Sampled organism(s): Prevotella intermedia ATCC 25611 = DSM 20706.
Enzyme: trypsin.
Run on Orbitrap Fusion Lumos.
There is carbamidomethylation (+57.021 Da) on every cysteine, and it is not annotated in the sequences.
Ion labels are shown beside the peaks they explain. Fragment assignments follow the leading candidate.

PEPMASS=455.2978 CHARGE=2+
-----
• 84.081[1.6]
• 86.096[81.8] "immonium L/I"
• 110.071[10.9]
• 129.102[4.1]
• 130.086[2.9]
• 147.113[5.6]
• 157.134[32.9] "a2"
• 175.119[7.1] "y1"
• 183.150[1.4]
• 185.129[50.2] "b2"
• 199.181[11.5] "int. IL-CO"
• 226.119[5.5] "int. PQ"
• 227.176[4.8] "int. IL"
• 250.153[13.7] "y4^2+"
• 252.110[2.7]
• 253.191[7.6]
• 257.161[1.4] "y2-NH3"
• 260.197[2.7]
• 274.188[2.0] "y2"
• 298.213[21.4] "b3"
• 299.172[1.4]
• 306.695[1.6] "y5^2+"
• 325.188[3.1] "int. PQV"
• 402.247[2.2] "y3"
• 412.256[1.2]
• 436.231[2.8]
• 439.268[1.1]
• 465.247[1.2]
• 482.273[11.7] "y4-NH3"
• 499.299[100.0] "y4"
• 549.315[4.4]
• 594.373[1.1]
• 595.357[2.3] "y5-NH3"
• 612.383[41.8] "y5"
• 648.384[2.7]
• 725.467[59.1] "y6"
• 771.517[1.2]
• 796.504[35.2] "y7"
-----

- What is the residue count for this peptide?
  It has 8 residues.

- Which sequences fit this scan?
  IAILPQVR (prob. 99%)

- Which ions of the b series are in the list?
  b2 and b3.

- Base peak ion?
  That peak, m/z 499.299, is y4: the last 4 residues (PQVR), charge 1+.

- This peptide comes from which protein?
  T9SS C-terminal target domain-containing protein (CLI71_09525, A0A2A6EED5), residues 491 to 498 (not unique: other genes encoding it, 12).

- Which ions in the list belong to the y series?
  y1, y2, y3, y4, y5, y6 and y7.